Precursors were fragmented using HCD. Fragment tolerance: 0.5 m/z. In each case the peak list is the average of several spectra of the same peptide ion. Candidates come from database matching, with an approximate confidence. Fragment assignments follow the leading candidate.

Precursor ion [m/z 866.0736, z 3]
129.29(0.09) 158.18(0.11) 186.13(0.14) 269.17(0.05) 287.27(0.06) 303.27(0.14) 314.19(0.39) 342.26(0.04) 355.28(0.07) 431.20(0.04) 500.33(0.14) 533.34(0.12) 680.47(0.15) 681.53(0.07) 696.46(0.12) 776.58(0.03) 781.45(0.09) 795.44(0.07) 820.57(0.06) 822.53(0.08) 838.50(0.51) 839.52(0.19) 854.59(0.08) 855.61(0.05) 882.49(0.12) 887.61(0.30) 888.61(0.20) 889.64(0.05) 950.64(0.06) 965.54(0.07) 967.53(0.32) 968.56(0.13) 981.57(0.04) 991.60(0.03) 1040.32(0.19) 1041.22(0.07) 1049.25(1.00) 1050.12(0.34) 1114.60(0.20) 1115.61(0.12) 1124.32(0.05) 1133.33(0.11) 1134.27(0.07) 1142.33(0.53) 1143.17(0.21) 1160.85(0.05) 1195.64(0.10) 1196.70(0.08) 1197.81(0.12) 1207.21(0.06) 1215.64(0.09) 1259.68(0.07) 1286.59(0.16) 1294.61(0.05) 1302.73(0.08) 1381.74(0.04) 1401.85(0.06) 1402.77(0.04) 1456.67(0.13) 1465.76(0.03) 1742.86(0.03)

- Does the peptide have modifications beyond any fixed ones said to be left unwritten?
  No reportable modification.

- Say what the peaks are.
  y_2 +QR = 303.27; y_4 +TE = 533.34; y_5 +F = 680.47; y_6 +T = 781.45; y_7 +G = 838.50; y_8 +E = 967.53; y_9 +F = 1114.60; y_10 +T = 1215.64; y_11 +S = 1302.73; y_12 +V = 1401.85; y_15 +PED = 1742.86; y_18(2+) +PTR = 1049.25; y_19(2+) +W = 1142.33; b_2 +NA = 186.13; b_3 +Q = 314.19; b_4 +W = 500.33; b_7 +PTR = 854.59; b_10 +PED = 1195.64; b_11 +V = 1294.61; b_12 +S = 1381.74; y_7-H2O = 820.57; y_17-H2O(2+) = 991.60; y_18-H2O(2+) = 1040.32; y_19-H2O(2+) = 1133.33; b_13-NH3 = 1465.76; a_2 or y_1-NH3 = 158.18; y_5 iso1 = 681.53; y_7 iso1 = 839.52; b_7 iso1 = 855.61; y_8 iso1 = 968.56; y_9 iso1 = 1115.61; b_10 iso1 = 1196.70; y_12 iso1 = 1402.77

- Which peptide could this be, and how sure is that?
  NAQWPTRPEDVSTFEGTFTEQR
Match confidence: confident, 99%

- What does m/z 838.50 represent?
  The peak at m/z 838.50 is assigned to y_7, which represents the last 7 residues (GTFTEQR), charge 1+.

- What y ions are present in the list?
  y2, y4, y5, y6, y7, y8, y9, y10, y11, y12, y15, y18 and y19.

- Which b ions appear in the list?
  b2, b3, b4, b7, b10, b11 and b12.